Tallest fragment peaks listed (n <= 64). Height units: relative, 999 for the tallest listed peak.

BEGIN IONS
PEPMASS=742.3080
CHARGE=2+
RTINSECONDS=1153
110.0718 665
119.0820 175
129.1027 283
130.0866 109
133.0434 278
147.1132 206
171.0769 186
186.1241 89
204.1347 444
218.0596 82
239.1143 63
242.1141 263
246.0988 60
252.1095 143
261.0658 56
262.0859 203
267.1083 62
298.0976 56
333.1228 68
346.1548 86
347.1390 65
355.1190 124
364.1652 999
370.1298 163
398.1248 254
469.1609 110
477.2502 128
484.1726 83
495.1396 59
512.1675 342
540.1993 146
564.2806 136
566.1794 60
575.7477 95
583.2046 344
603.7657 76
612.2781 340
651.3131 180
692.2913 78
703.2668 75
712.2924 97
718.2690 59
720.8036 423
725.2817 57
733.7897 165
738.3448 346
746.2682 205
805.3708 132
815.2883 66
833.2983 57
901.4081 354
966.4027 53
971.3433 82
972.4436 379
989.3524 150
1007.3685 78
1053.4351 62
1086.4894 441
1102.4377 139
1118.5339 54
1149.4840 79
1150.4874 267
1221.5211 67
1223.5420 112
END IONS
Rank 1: (+43.01)-GC(+57.02)HNAYSSSIC(+57.02)GK 85%
Explained intensity: 74%
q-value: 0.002
Fragment matches: 147.1132 [y1], 204.1347 [y2], 364.1652 [y3], 477.2502 [y4], 564.2806 [y5], 651.3131 [y6], 738.3448 [y7], 901.4081 [y8], 972.4436 [y9], 1086.4894 [y10], 1223.5420 [y11], 612.2781 [y11^2], 692.2913 [y12^2], 261.0658 [b2], 398.1248 [b3], 512.1675 [b4], 583.2046 [b5], 746.2682 [b6], 833.2983 [b7], 1007.3685 [b9], 129.1027 [y1-H2O], 130.0866 [y1-NH3], 186.1241 [y2-H2O], 346.1548 [y3-H2O], 347.1390 [y3-NH3], 603.7657 [y11-NH3^2], 495.1396 [b4-NH3], 566.1794 [b5-NH3], 815.2883 [b7-H2O], 989.3524 [b9-H2O], 1102.4377 [b10-H2O], 370.1298 [a3], 484.1726 [a4], 718.2690 [a6], 733.7897 [p-NH3^2], 218.0596 [internal-C(+57.02)G], 252.1095 [internal-HN], 298.0976 [internal-C(+57.02)H], 110.0718 [immonium H], 133.0434 [immonium C(cam)]

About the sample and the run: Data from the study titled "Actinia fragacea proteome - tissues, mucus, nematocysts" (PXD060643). The sample was obtained from Actinia fragacea. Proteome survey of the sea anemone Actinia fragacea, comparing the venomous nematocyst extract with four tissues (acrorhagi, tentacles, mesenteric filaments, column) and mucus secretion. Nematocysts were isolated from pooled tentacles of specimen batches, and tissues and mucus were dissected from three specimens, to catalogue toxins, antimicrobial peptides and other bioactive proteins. The sample: extract: SDT buffer protein extract, trypsin digest. Proteins were subjected to digestion with trypsin. MS instrument: Q Exactive HF | fragmentation: HCD.